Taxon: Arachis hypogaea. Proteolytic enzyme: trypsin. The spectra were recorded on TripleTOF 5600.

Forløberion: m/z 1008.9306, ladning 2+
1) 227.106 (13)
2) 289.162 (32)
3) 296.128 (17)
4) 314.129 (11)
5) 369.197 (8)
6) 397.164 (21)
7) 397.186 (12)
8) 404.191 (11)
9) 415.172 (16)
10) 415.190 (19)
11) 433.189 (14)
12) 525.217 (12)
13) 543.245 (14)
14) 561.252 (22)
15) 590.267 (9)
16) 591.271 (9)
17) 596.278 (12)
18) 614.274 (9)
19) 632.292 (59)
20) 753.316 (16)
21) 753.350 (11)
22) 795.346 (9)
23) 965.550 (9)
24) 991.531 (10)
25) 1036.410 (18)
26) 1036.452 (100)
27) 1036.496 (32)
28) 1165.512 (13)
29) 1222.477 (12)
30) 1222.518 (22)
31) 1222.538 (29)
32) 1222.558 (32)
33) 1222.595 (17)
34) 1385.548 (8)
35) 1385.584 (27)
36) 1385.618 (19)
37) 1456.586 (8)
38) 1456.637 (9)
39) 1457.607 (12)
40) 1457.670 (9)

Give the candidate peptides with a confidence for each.
* (ac)-TTSTQAYGEPWYWDNR (prob. 99%)

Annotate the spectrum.
y7 at 1036.452, b6 at 632.292, y2 at 289.162, y10 at 1385.584, b5 at 561.252, y9 at 1222.518, b4-H2O at 415.190, y5 at 753.316, b4 at 433.189, b5-H2O at 543.245, b2-H2O at 227.106, y8 at 1165.512, y3 at 404.191, b3-H2O at 314.129, b6-H2O at 614.274, y4 at 590.267, y11 at 1456.637, b7 at 795.346